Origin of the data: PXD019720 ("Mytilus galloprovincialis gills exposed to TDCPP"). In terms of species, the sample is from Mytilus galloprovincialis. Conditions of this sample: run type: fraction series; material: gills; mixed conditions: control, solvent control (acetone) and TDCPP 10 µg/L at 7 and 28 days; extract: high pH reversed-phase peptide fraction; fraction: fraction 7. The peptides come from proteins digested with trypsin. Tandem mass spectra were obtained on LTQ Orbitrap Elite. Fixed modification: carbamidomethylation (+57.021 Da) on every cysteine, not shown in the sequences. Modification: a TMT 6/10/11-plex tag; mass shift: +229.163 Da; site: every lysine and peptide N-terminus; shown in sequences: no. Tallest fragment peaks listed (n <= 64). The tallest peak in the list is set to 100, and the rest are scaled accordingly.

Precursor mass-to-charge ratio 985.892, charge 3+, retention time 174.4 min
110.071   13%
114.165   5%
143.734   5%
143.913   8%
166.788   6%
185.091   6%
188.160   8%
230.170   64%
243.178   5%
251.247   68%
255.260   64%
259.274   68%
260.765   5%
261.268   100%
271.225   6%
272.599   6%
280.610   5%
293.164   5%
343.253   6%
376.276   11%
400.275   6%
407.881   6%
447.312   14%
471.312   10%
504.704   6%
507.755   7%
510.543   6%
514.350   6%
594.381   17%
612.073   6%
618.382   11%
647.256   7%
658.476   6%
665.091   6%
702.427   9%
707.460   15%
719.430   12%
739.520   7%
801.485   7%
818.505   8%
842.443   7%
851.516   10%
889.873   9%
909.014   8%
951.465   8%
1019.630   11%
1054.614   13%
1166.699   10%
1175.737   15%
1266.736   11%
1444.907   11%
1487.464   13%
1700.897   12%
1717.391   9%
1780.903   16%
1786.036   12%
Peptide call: LGAFTVKPETGDDITTGSLFAK 99%
Modifications: only the fixed ones
Elemental formula: C126[13C]12H222N27[15N]3O40
Intensity explained: 27%
Cleavages seen: 14 of 21
From protein: DNA-repair protein XRCC1 (MGAL_10B029532, A0A8B6CU36)
Protein positions: 125-146
Taxon: Mytilus galloprovincialis
Measured neutral mass: 2954.654 Da
Stretches of unproven order: E9-D13, I14-T16, G17-S18
Labelled peaks:
110.071   13% = n/a
114.165   5% = n/a
143.734   5% = n/a
143.913   8% = n/a
166.788   6% = n/a
185.091   6% = n/a
188.160   8% = n/a
230.170   64% = whole tag
243.178   5% = n/a
251.247   68% = n/a
255.260   64% = n/a
259.274   68% = n/a
260.765   5% = n/a
261.268   100% = n/a
271.225   6% = n/a
272.599   6% = n/a
280.610   5% = n/a
293.164   5% = n/a
343.253   6% = b1
376.276   11% = y1
400.275   6% = b2
407.881   6% = n/a
447.312   14% = y2
471.312   10% = b3
504.704   6% = n/a
507.755   7% = n/a
510.543   6% = n/a
514.350   6% = n/a
594.381   17% = y3
612.073   6% = n/a
618.382   11% = b4
647.256   7% = n/a
658.476   6% = n/a
665.091   6% = n/a
702.427   9% = n/a
707.460   15% = y4
719.430   12% = b5
739.520   7% = n/a
801.485   7% = n/a
818.505   8% = b6
842.443   7% = y14(2+)
851.516   10% = y6
889.873   9% = n/a
909.014   8% = n/a
951.465   8% = n/a
1019.630   11% = n/a
1054.614   13% = n/a
1166.699   10% = y9
1175.737   15% = n/a
1266.736   11% = n/a
1444.907   11% = n/a
1487.464   13% = n/a
1700.897   12% = n/a
1717.391   9% = n/a
1780.903   16% = y15
1786.036   12% = n/a